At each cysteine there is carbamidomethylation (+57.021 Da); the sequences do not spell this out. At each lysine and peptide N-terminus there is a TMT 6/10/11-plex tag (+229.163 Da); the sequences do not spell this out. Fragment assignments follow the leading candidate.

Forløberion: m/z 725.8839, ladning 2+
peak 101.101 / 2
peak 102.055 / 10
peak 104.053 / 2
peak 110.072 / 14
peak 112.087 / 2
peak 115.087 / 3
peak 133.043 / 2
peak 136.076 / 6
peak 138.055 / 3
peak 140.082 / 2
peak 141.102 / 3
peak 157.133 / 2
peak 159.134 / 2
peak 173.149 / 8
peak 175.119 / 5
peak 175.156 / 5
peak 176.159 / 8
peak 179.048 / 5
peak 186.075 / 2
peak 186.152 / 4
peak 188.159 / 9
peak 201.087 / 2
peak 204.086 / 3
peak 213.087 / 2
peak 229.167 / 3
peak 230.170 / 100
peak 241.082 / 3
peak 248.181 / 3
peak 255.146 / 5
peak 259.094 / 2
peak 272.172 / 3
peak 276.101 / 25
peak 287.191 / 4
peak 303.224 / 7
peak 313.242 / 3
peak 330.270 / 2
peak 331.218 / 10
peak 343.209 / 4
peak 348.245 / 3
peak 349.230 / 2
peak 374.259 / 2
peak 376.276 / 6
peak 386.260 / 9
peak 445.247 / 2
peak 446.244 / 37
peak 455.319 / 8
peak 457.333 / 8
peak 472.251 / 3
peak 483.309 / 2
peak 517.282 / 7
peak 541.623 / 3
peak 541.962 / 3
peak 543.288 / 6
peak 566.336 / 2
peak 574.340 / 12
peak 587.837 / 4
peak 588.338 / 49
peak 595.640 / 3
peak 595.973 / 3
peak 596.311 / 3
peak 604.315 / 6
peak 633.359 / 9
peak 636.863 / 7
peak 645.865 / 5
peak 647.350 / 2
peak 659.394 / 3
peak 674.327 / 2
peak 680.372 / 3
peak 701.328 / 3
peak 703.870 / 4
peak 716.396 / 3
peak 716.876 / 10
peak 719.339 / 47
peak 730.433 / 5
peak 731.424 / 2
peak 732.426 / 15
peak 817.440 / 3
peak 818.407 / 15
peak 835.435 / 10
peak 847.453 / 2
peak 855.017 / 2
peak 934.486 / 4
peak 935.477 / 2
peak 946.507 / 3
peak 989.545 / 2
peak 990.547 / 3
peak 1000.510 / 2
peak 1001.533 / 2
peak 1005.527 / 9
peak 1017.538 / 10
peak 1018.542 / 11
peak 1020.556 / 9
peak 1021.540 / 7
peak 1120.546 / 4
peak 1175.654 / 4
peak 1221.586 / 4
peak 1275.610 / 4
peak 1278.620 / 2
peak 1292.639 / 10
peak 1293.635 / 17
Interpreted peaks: 179.05 [y1] | 276.10 [y2] | 633.36 [y3] | 732.43 [y4] | 847.45 [y5] | 934.49 [y6] | 1005.53 [y7] | 1120.55 [y8] | 331.22 [b1] | 446.24 [b2] | 517.28 [b3] | 604.32 [b4] | 719.34 [b5] | 818.41 [b6] | 588.34 [b7^2+] | 636.86 [b8^2+] | 701.33 [b5-18] | 303.22 [a1] | 716.88 [parent-18^2+] | 659.39 [int SDVK] | 133.04 [C(cam) immonium] | 230.17 [cleaved tag]
Sequence: TDASDVKPC (prob. 99%)
Modified residues: only the fixed ones; Mass error: -0.5 ppm; Matched intensity: 52%; Cleavages seen: 8 of 8; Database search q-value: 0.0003; Source protein: Beta-2-glycoprotein 1 (APOH, P33703); Order not fixed by the main ion series: none

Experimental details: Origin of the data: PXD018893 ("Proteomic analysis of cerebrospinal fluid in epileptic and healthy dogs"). Origin (species): Canis lupus familiaris. Cerebrospinal fluid proteomes of healthy dogs, dogs with idiopathic epilepsy with or without antiepileptic medication, and dogs with seizures due to structural brain abnormalities were compared. Individual samples were TMT-labelled and multiplexed with a pooled internal standard. Enzymatic digestion was performed using trypsin. Spectra from Q Exactive Plus.